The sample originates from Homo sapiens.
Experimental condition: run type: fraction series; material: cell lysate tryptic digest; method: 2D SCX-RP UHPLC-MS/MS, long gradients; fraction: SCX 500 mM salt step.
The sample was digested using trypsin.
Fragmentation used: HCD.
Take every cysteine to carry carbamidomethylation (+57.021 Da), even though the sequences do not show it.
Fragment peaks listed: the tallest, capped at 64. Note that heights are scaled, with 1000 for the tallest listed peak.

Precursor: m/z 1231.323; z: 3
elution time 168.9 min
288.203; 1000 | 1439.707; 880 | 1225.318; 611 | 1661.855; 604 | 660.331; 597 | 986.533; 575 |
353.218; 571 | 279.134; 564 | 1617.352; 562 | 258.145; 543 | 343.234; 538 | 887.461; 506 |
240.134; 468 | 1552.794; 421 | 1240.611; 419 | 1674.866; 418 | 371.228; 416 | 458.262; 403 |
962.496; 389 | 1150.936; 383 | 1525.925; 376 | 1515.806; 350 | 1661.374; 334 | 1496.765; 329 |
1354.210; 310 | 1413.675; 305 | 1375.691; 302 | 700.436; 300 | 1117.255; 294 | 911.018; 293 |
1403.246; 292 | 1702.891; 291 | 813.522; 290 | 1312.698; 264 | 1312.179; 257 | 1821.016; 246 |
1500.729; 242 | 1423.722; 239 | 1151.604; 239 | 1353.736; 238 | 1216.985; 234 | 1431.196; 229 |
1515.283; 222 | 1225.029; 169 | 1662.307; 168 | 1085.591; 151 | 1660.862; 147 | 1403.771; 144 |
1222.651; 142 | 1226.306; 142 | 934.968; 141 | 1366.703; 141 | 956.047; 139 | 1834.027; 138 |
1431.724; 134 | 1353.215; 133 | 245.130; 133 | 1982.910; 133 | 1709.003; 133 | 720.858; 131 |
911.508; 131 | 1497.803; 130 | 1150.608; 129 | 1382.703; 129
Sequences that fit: {"KLTPFIIQENLNLALN[Deamidated]SASAIGCHVVNIGAEDLR": 0.45, "KLTPFIIQ[Deamidated]ENLNLALNSASAIGCHVVNIGAEDLR": 0.30, "KLTPFIIQENLN[Deamidated]LALNSASAIGCHVVNIGAEDLR": 0.05}
Peak annotations, taking the likeliest candidate: 288.203: y2 | 343.234: b3 | 660.331: y6 | 700.436: b6 | 813.522: b7 | 887.461: y8 | 934.968: y18²⁺ | 956.047: b17²⁺ | 986.533: y9 | 1085.591: y10 | 1150.936: y32³⁺ | 1222.651: y11 | 1225.318: parent-H2O³⁺ | 1353.736: b25²⁺ | 1382.703: y12 | 1403.246: b26²⁺ | 1431.196: y27-H2O²⁺ | 1431.724: y27-NH3²⁺ | 1439.707: y13 | 1496.765: y28²⁺ | 1552.794: y14 | 1702.891: b32²⁺ | 1709.003: b15